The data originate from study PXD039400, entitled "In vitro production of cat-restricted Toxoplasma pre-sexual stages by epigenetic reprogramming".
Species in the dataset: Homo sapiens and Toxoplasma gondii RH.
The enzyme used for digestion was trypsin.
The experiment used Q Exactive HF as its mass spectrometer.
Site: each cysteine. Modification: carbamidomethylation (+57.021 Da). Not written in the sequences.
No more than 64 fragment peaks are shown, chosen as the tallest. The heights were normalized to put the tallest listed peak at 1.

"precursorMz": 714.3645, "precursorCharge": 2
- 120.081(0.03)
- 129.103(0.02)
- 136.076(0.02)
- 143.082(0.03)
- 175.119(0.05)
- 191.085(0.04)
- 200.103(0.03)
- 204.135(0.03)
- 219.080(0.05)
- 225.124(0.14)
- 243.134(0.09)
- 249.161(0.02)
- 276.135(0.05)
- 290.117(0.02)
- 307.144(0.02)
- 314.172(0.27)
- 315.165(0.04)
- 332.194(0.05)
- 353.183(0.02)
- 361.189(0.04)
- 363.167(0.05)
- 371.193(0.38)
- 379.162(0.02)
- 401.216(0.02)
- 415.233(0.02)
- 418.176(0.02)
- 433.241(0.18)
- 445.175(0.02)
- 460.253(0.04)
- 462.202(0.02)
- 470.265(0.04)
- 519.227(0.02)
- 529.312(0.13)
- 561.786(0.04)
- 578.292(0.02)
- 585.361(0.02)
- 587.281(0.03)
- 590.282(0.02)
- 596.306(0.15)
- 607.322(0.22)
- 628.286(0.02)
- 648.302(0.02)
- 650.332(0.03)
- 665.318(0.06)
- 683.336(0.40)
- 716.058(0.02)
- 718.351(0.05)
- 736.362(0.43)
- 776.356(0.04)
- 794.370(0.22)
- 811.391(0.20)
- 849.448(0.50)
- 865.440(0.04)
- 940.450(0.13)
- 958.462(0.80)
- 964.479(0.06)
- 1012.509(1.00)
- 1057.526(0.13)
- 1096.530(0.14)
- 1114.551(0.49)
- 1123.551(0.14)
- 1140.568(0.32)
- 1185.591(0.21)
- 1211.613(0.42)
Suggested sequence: (+42.01)-SIAGVFQSYTQGK [0.99]
Molecular formula: C64H98N16O21; Theoretical neutral mass: 1426.7092 Da; Explained intensity: 52%; Bond coverage: 10 of 12; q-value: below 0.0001; Protein: p25-alpha domain-containing protein (BN1205_025580, B9PHK3); Neutral mass: 1426.714 Da; Order not shown by the fragments: S1-I2, G12-K13
Identified fragments:
ion	m/z
y2	204.135
y3	332.194
y4	433.241
y5	596.306
y6	683.336
y7	811.391
y8	958.462
y9	1057.526
y10	1114.551
y11	1185.591
b2	243.134
b3	314.172
b4	371.193
b5	470.265
b10	1096.530
y1-H2O	129.103
y3-NH3	315.165
y4-H2O	415.233
y5-H2O	578.292
y6-H2O	665.318
y7-NH3	794.370
y8-H2O	940.450
b2-H2O	225.124
b4-H2O	353.183
int. FQ	276.135
int. FQS	363.167
int. QSY	379.162
imm. F	120.081
imm. Y	136.076
Likely interfering peptide: SMAQYIEFVADR (2+, m/z 715.34): y1 175.119, b2 219.080, b3 290.117, b4 418.176, y4 460.253, y5 607.322, y6 736.362, y7 849.448, y8 1012.509, y9 1140.568, y10 1211.613